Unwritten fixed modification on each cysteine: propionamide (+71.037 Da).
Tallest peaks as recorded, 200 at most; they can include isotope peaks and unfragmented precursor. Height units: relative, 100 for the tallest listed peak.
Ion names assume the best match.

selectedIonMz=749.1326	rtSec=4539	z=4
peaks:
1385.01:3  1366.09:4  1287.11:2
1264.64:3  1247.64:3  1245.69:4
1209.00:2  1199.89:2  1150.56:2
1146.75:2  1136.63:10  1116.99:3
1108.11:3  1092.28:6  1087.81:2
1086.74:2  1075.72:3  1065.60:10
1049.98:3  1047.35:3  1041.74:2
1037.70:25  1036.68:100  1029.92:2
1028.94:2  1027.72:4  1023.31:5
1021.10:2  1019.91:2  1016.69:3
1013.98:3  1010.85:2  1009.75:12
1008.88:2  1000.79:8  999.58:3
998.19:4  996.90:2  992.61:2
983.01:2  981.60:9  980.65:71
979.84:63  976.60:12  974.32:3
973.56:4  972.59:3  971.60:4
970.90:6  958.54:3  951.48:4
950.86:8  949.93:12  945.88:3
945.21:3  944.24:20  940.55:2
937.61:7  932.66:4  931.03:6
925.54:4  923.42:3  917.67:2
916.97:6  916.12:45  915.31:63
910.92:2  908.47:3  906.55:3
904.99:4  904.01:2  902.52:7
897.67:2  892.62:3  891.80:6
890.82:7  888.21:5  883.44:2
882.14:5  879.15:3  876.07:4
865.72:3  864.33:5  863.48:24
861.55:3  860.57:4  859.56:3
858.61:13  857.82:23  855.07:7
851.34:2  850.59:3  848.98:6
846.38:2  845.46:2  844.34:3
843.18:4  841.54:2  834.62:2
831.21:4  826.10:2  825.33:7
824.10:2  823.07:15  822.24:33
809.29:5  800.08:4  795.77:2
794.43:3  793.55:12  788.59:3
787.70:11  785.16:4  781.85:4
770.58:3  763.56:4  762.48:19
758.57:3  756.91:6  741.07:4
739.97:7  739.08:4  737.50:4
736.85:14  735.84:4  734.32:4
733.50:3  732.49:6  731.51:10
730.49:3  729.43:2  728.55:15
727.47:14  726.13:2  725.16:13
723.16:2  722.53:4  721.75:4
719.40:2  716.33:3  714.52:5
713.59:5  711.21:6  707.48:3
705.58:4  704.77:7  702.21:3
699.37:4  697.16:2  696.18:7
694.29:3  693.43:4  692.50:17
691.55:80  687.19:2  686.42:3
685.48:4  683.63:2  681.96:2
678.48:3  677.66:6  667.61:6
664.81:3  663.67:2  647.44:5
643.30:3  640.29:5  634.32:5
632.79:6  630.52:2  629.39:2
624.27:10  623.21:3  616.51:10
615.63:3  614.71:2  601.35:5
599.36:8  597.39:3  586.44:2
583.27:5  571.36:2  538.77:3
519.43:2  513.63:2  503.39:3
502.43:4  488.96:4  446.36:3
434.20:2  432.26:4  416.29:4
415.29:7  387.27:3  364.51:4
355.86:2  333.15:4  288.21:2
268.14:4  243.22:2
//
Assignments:
m/z 333.15: b3
m/z 519.43: y5
m/z 616.51: b6
m/z 762.48: y7
m/z 763.56: y7 isotope
m/z 793.55: b17-H2O++
m/z 863.48: y8
m/z 864.33: y8 isotope
m/z 976.60: y9
m/z 1000.79: b21-H2O++
m/z 1009.75: b21++
m/z 1075.72: y10
m/z 1146.75: y11
Best match: ANFVAIPTSAGTGSEVTPFAVITDQDTGVK (90%)
PTMs: none; Molecular formula: C132H209N33O46; Error: -0.6 ppm; Protein match: Aldehyde-alcohol dehydrogenase (adhE1, Q184F6); Residues: 594-623; Stretches of unproven order: A1-F3, V4-I6, P7-F19, D24-Q25, D26-K30

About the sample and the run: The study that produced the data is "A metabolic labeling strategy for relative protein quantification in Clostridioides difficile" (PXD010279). In terms of species, the sample is from Clostridioides difficile 630. Digested with trypsin. Fragmentation: CID; instrument: LTQ Orbitrap Velos. Fragments were measured at unit resolution, so match them within 0.5 m/z.